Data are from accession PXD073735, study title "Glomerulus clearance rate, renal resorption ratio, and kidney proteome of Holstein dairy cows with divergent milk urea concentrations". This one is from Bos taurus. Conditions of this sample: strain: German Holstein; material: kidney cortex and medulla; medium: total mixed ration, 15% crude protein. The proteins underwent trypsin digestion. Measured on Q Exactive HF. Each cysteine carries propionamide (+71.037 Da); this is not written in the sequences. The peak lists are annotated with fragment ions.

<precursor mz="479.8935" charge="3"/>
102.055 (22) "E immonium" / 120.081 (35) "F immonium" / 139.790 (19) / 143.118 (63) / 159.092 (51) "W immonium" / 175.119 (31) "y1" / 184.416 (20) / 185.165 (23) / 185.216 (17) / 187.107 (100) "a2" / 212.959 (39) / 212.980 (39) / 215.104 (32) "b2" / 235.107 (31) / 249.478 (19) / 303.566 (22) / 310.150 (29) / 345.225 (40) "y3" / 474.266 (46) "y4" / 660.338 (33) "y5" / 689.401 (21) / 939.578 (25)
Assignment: DVDFEATWEAVR (fairly high)
Modified residues: none
Formula: C64H92N16O22
Monoisotopic mass: 1436.6572 Da
Explained intensity: 52%
Bonds covered: 5 of 11
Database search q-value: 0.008
Protein match: Uricase (UOX, Q3MHG7)
Taxon: Bos taurus
Measured neutral mass: 1436.659 Da